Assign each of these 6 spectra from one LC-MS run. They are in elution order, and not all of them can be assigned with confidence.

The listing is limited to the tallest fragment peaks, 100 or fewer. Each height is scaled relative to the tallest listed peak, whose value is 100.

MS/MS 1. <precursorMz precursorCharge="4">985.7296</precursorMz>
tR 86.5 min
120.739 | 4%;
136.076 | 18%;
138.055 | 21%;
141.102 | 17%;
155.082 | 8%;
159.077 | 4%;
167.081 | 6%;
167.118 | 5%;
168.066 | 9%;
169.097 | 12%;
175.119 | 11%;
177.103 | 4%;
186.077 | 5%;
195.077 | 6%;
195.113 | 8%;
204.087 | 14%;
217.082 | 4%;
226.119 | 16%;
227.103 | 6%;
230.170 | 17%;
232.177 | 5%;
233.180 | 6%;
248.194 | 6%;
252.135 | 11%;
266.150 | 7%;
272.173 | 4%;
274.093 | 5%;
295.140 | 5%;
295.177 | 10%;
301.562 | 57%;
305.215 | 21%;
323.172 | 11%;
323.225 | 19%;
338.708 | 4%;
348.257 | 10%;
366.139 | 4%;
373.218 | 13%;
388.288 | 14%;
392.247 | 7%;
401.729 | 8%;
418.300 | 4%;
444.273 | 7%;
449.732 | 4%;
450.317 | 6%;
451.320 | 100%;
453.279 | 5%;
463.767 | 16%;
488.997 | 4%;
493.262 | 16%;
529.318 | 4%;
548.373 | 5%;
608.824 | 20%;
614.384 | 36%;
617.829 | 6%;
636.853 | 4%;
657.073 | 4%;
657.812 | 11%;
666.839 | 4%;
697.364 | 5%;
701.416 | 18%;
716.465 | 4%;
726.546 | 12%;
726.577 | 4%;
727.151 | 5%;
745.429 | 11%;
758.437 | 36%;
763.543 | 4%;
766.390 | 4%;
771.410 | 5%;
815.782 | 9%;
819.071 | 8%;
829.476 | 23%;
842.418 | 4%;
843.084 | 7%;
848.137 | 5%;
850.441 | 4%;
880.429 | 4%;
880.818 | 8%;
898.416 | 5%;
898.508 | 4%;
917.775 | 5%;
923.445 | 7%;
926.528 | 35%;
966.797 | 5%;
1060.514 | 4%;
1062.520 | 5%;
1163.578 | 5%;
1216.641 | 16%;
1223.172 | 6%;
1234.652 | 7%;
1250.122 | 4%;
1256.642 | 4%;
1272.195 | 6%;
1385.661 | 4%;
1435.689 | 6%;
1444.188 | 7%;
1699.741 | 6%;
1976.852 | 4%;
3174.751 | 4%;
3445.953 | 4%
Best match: (tmtpro)-TRNS(ph)GIWDSPELDRNPAEEASSSEPAGSYK(tmtpro) picked at isotope +1
P(correct): 65%
Runners-up: (tmtpro)-T(ph)RNSGIWDSPELDRNPAEEASSSEPAGSYK(tmtpro) picked at isotope +1 (25%)
Fragment matches under the best match: y1 = 451.320 | y4 = 758.437 | y2 = 614.384 | y6 = 926.528 | y5 = 829.476 | intact tag = 305.215 | b8-H3PO4^2 = 608.824 | Y immonium = 136.076 | y3 = 701.416 | y6^2 = 463.767 | int(PAG) = 226.119 | b8-H3PO4 = 1216.641 | b4-H3PO4^2 = 373.218 | b8^2 = 657.812 | b4-H3PO4 = 745.429 | b5-H3PO4^2 = 401.729 | b3^2 = 338.708

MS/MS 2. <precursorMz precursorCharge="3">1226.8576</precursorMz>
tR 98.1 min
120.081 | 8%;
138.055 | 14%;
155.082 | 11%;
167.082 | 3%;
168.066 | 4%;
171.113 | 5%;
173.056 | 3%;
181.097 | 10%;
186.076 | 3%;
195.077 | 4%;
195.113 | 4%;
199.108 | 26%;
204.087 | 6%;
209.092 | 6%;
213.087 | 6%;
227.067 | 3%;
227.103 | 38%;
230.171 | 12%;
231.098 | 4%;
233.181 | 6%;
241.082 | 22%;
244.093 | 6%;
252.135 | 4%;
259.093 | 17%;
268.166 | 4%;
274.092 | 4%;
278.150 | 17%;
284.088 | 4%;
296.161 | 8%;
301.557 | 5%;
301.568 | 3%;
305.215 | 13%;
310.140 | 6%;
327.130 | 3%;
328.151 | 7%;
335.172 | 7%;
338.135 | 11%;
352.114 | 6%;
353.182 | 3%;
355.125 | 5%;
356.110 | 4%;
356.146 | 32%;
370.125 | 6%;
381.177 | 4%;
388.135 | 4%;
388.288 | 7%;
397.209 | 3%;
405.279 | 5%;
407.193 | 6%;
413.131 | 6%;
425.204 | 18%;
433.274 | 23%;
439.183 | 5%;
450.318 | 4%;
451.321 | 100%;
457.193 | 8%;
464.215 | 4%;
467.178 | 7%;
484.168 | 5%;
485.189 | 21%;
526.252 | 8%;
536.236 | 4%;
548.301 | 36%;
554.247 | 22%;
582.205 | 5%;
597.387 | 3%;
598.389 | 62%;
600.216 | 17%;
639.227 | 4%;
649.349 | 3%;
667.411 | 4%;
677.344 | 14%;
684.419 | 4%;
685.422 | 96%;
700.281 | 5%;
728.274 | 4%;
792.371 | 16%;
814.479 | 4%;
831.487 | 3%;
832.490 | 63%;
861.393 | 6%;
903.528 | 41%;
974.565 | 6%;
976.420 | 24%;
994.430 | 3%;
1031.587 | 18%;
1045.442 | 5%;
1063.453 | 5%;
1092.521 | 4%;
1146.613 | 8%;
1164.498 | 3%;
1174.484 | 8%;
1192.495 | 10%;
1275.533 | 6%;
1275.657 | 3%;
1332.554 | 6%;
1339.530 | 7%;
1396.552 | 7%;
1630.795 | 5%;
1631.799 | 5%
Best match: (tmtpro)-QDEDSDS(ph)EM(ox)GPPTEEPEEEDGAAFSFK(tmtpro) picked at isotope +1
P(correct): 75%
Runners-up: (tmtpro)-QDEDS(ph)DSEM(ox)GPPTEEPEEEDGAAFSFK(tmtpro) picked at isotope +1 (25%)
Fragment matches under the best match: y1 = 451.321 | y3 = 685.422 | y4 = 832.490 | y2 = 598.389 | y5 = 903.528 | int(EP) = 227.103 | b2 = 548.301 | int(EEP) = 356.146 | int(PT) = 199.108 | b6-H2O = 976.420 | b1 = 433.274 | int(PPTEE) = 554.247 | int(EE-H2O) = 241.082 | int(EEPE) = 485.189 | y7 = 1031.587 | int(PPTE) = 425.204 | int(PPT-H2O) = 278.150 | int(EE) = 259.093 | int(PEEED) = 600.216 | b4 = 792.371 | b3 = 677.344 | intact tag = 305.215 | int(EEP-H2O) = 338.135 | int(GP) = 155.082 | b8-H3PO4 = 1192.495 | int(PT-H2O) = 181.097 | int(PPT) = 296.161 | y8 = 1146.613 | int(PTEE) = 457.193 | F immonium = 120.081 | b10-H3PO4 = 1396.552 | int(PTE) = 328.151 | b9-H3PO4 = 1339.530 | int(EEE-H2O) = 370.125 | y6 = 974.565 | int(PTE-H2O) = 310.140 | int(DGA) = 244.093 | int(EP-H2O) = 209.092 | b5-H2O = 861.393 | int(TE-H2O) = 213.087 | b7-H3PO4 = 1063.453 | y12 13C = 1631.799 | y12 = 1630.795 | int(PT-CO) = 171.113 | a1 = 405.279 | int(GPP) = 252.135 | int(EEE) = 388.135 | y4-H2O = 814.479 | int(PP) = 195.113 | y3-H2O = 667.411 | int(TE) = 231.098 | y17^2 = 1092.521 | y9 = 1275.657 | b6 = 994.430 | int(GPPT) = 353.182 | a3 = 649.349 | int(DG) = 173.056

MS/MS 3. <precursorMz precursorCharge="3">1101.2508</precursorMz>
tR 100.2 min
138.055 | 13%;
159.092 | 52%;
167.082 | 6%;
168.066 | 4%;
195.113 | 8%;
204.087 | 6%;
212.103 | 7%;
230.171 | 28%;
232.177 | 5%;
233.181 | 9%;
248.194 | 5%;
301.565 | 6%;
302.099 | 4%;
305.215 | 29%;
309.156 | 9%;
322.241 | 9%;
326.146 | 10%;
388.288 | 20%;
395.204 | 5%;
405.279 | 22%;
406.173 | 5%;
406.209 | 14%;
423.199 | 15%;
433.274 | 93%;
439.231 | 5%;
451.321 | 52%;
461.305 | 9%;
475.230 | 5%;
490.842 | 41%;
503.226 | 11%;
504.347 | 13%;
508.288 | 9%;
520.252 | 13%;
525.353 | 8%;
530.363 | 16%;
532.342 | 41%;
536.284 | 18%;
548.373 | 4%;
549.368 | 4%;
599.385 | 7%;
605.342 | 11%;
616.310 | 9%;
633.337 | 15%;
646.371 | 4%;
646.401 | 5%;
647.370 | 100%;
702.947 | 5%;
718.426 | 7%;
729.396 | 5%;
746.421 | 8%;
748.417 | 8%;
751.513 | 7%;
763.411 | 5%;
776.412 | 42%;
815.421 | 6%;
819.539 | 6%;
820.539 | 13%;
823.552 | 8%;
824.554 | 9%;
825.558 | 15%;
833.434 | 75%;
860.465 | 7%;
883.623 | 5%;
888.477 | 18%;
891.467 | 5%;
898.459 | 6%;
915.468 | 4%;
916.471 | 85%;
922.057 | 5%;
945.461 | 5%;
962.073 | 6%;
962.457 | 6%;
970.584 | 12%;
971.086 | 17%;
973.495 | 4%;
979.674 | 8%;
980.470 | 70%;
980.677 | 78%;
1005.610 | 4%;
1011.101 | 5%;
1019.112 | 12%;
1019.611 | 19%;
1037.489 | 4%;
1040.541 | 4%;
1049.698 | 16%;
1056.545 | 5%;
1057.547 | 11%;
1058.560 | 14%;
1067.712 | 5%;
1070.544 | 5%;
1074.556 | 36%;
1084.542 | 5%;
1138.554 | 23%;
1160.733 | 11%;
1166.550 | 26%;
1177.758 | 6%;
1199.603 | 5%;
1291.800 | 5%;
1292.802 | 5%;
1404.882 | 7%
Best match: (tmtpro)-QVDEGM(ox)WPPPNNLLNQS(ph)PK(tmtpro)K(tmtpro) picked at isotope +1
P(correct): 99%
Formula: C125[13C]21H234N31[15N]6O44PS
Cleavages seen: 10 of 19
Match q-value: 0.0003
Order taken from the database: P8-S17
Fragment matches: b3 = 647.370 | b1 = 433.274 | b6-CH4SO = 916.471 | y3 = 980.677 | b5 = 833.434 | b6 = 980.470 | W immonium = 159.092 | y1 = 451.321 | b4 = 776.412 | b2 = 532.342 | y3^2 = 490.842 | intact tag = 305.215 | b7 = 1166.550 | a7 = 1138.554 | a1 = 405.279 | y13-H3PO4^2 13C = 1019.611 | int(PPNNL) = 536.284 | y12-H3PO4^2 13C = 971.086 | y4-H3PO4 = 1049.698 | int(PK(tmtpro)) = 530.363 | int(PPPNNL) = 633.337 | int(PPNN) = 423.199 | int(PPPN) = 406.209 | a2 = 504.347 | int(PPPNN) = 520.252 | y13-H3PO4^2 = 1019.112 | y12-H3PO4^2 = 970.584 | int(PNN) = 326.146 | int(PPN) = 309.156 | a4 = 748.417 | y4-H3PO4^2 = 525.353 | int(PP) = 195.113 | y7-H3PO4 = 1404.882 | int(PN) = 212.103 | y5-H3PO4 = 1177.758 | b6-H2O = 962.457 | b5-H2O = 815.421 | int(PNNL) = 439.231 | y2 = 883.623 | b8-CH4SO = 1199.603 | y11-H3PO4^2 = 922.057 | y7-H3PO4^2 = 702.947 | y6-H3PO4^2 = 646.401 | y6-H3PO4 13C = 1292.802 | y6-H3PO4 = 1291.800 | int(DEG) = 302.099

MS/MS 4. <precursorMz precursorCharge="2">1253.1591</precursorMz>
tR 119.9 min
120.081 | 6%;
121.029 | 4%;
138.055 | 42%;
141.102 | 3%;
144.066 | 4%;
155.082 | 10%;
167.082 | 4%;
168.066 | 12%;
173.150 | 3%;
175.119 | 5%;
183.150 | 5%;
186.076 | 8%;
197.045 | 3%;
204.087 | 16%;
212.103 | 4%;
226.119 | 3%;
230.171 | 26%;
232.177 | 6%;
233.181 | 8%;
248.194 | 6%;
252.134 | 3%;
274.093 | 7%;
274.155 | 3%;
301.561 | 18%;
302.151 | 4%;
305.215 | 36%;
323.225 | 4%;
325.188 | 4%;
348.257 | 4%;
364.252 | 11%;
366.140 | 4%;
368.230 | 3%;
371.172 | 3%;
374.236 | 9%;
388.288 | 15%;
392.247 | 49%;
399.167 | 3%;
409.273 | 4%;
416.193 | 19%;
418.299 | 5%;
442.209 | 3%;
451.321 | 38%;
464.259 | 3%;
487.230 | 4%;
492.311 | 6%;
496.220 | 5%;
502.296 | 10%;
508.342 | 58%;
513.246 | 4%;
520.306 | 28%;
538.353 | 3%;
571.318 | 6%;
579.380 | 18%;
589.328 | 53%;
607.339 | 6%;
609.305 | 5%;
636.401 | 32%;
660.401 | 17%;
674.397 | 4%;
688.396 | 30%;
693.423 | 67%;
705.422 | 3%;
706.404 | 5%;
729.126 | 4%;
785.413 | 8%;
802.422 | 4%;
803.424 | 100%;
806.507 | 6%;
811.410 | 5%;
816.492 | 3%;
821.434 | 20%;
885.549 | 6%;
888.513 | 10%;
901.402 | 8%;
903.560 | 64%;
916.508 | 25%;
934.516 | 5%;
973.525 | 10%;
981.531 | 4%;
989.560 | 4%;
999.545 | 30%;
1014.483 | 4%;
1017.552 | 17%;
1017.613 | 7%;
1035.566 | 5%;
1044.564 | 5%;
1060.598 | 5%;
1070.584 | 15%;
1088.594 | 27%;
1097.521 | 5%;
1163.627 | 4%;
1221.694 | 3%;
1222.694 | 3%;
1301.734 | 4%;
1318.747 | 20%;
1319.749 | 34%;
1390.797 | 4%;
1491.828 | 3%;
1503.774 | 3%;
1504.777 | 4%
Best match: (tmtpro)-SQS(ph)VDITAPGFNPLGGAGK(tmtpro) picked at isotope +1
P(correct): 70%
Runners-up: (tmtpro)-SQSVDIT(ph)APGFNPLGGAGK(tmtpro) picked at isotope +1 (30%)
Fragment matches under the best match: b5-H3PO4 = 803.424 | y5 = 693.423 | y7 = 903.560 | y2 = 508.342 | b3-H3PO4 = 589.328 | b1 = 392.247 | y1 = 451.321 | intact tag = 305.215 | y11 13C = 1319.749 | y4 = 636.401 | b4-H3PO4 = 688.396 | b2 = 520.306 | b8-H3PO4 = 1088.594 | b6-H3PO4 = 916.508 | y11 = 1318.747 | int(PGFN) = 416.193 | y3 = 579.380 | b7-H3PO4 = 1017.552 | a1 = 364.252 | b2-H2O = 502.296 | int(PG) = 155.082 | b5 = 901.402 | a2 = 492.311 | y6 = 806.507 | F immonium = 120.081 | b7-H2O = 1097.521 | int(PGF) = 302.151 | int(NPL) = 325.188 | b12-H3PO4 13C = 1504.777 | int(NP) = 212.103 | b6 = 1014.483 | int(PGFNP) = 513.246 | y10 13C = 1222.694 | int(APG) = 226.119 | b12-H3PO4 = 1503.774 | y10 = 1221.694

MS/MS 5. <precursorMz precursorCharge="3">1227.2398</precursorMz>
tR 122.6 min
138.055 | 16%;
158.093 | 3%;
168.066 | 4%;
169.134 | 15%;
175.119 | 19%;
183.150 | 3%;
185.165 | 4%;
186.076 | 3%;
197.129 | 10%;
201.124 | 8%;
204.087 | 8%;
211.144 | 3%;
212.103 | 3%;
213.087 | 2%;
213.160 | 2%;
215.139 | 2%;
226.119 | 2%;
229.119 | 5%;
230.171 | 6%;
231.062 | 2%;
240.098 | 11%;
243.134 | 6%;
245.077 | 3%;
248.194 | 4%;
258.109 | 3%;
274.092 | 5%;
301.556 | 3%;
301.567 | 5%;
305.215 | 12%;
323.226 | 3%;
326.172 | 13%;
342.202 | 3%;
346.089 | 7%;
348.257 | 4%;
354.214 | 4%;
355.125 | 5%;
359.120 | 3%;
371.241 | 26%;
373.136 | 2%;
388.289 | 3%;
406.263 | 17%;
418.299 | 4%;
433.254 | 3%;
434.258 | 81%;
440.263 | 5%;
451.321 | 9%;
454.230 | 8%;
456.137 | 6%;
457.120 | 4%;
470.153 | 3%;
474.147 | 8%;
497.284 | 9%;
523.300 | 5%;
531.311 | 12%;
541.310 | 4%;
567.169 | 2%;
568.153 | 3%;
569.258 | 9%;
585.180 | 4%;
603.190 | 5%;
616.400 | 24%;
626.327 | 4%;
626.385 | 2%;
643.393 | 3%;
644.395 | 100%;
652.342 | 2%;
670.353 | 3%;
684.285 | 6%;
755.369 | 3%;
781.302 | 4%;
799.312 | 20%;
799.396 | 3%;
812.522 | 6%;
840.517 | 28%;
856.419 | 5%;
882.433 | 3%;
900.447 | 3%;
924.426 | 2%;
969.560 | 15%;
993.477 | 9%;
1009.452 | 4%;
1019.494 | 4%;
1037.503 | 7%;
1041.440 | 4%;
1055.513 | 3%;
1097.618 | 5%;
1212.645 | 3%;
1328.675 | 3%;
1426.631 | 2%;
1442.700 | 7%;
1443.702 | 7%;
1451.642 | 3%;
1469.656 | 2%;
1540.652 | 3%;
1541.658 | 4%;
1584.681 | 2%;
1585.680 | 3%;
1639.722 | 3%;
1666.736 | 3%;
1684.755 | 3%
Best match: (tmtpro)-EPLPVEQDDDIEVIVDETSDHTEETS(ph)PVR picked at isotope +2
P(correct): 98%
Formula: C146[13C]7H243N36[15N]2O64P
Cleavages seen: 10 of 28
Order taken from the database: P4-V5, I11-S26, P27-V28
Fragment matches: b3 = 644.395 | b1 = 434.258 | b5 = 840.517 | y3 = 371.241 | a3 = 616.400 | y1 = 175.119 | a1 = 406.263 | b6 = 969.560 | int(PV-CO) = 169.134 | int(PVE) = 326.172 | intact tag = 305.215 | b2 = 531.311 | int(EQ-H2O) = 240.098 | int(PV) = 197.129 | int(PVEQD) = 569.258 | int(VE-CO) = 201.124 | int(PVEQ) = 454.230 | int(QDDD) = 474.147 | b10 13C = 1443.702 | y9-H3PO4 = 1037.503 | b10 = 1442.700 | int(DDD) = 346.089 | int(PVEQDD) = 684.285 | a5 = 812.522 | int(IE) = 243.134 | int(EQD-H2O) = 355.125 | y4-H3PO4 = 440.263 | int(VE) = 229.119 | b7 = 1097.618 | y5-H3PO4 = 541.310 | int(VI-CO) = 185.165 | y3-NH3 = 354.214 | int(PL-CO) = 183.150 | int(EQ) = 258.109 | y8-H3PO4 = 900.447 | y1-NH3 = 158.093 | int(QDD) = 359.120 | int(DE) = 245.077 | b8 = 1212.645 | y14-H3PO4 13C = 1585.680 | int(PL) = 211.144 | y7-H3PO4 = 799.396 | y6-H3PO4 = 670.353 | int(IEV) = 342.202 | y13-H3PO4 = 1469.656 | int(DD) = 231.062 | int(IE-CO) = 215.139 | int(VI) = 213.160 | int(EQD) = 373.136 | b3-H2O = 626.385 | y14-H3PO4 = 1584.681

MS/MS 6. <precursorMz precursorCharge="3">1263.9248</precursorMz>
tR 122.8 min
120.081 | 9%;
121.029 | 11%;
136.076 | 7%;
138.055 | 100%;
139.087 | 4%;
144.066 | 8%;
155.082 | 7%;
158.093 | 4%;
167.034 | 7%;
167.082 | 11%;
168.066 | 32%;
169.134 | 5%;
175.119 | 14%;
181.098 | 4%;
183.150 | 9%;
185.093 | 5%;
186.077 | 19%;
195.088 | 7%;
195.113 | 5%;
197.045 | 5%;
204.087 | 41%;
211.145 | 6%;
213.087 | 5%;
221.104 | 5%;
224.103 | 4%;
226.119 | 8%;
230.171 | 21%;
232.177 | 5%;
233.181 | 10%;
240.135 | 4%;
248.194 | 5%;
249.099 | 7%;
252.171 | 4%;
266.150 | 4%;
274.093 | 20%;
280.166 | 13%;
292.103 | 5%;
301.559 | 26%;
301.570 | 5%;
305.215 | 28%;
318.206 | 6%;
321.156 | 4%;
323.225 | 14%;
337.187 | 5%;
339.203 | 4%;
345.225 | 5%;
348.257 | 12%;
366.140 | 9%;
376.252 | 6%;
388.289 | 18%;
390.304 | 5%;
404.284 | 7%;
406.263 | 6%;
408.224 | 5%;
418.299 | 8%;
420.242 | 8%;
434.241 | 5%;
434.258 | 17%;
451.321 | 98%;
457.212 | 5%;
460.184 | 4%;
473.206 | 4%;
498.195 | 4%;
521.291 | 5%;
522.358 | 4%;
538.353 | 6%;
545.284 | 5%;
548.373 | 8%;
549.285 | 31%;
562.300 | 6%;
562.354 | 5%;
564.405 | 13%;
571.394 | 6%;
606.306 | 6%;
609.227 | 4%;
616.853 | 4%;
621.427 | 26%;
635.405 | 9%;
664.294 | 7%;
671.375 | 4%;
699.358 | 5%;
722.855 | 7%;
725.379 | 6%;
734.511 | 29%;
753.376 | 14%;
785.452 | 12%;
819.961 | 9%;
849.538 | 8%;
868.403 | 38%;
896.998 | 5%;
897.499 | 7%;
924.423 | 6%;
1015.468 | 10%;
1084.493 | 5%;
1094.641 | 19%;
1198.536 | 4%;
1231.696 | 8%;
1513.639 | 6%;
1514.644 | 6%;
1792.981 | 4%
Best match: (tmtpro)-EDGFDFS(ph)NEADSSIPGS(ph)PIQHGSTDLGIK(tmtpro) picked at isotope +1
P(correct): 85%
Formula: C145[13C]14H246N36[15N]4O62P2
Cleavages seen: 14 of 28
Order taken from the database: S7-S17, P18-Q20, G22-T24
Fragment matches: y1 = 451.321 | b5 = 868.403 | b2 = 549.285 | y4 = 734.511 | intact tag = 305.215 | y3 = 621.427 | y8 = 1094.641 | b1 = 434.258 | b4 = 753.376 | y2 = 564.405 | y12^2 = 785.452 | b6 = 1015.468 | y13-H3PO4^2 = 819.961 | F immonium = 120.081 | y9 = 1231.696 | y5 = 849.538 | y15-H3PO4^2 13C = 897.499 | a4 = 725.379 | b3 = 606.306 | a1 = 406.263 | b11-H3PO4 13C = 1514.644 | b11-H3PO4 = 1513.639 | a2 = 521.291 | y15-H3PO4^2 = 896.998 | b7-H3PO4 = 1084.493 | b8-H3PO4 = 1198.536 | int(PIQ) = 339.203 | y15-H3PO4 = 1792.981 | y10-H2O^2 = 671.375

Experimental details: Sample organism: Mus musculus. Conditions of this sample: material: brain. Proteins were digested with trypsin. The spectra come from Q Exactive HF, and fragmentation was by HCD.